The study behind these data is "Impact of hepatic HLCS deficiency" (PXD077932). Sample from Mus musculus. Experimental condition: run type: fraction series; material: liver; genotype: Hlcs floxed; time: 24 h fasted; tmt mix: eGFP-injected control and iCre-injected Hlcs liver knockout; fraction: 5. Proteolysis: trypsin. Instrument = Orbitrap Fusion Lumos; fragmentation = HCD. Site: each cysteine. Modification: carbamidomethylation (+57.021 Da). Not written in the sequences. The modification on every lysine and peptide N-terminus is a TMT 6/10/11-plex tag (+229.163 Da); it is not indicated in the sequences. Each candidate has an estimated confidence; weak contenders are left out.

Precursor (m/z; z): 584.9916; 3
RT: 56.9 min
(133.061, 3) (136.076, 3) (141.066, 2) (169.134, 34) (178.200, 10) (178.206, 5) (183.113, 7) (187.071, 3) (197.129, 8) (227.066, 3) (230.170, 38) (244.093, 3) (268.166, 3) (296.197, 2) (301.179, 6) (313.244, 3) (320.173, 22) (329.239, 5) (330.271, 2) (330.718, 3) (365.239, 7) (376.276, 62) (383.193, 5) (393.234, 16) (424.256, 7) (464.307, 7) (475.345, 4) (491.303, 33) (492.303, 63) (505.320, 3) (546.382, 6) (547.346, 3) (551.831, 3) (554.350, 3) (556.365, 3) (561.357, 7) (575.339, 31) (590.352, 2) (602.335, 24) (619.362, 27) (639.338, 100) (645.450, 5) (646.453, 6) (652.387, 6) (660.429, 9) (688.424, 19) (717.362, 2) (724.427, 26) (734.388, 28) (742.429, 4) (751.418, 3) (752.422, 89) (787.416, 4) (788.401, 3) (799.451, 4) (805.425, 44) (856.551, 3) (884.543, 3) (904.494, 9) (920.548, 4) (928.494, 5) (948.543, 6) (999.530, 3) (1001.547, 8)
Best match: YVM(+15.99)LPVADQDK - very high, 99%
Molecular formula: C73[13C]8H131N15[15N]2O23S | Theoretical neutral mass: 1751.9534 Da | Intensity explained: 82% | Bonds covered: 10 of 10 | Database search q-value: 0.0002 | Protein's organism: Mus musculus | Observed mass: 1751.953 Da
Annotation: 136.076 is imm. Y | 169.134 is int. PV-CO | 187.071 is int. AD | 197.129 is int. PV | 230.170 is tag ion | 244.093 is int. DQ | 268.166 is int. PVA | 301.179 is y3-H2O++ | 365.239 is a1 | 376.276 is y1 | 383.193 is int. PVAD | 393.234 is b1 | 464.307 is a2 | 491.303 is y2 | 492.303 is b2 | 575.339 is b3-CH4SO | 602.335 is y3-NH3 | 619.362 is y3 | 639.338 is b3 | 688.424 is b4-CH4SO | 717.362 is y4-NH3 | 724.427 is a4 | 734.388 is y4 | 752.422 is b4 | 787.416 is y5-H2O | 788.401 is y5-NH3 | 805.425 is y5 | 884.543 is b6-CH4SO | 904.494 is y6 | 920.548 is a6 | 948.543 is b6 | 1001.547 is y7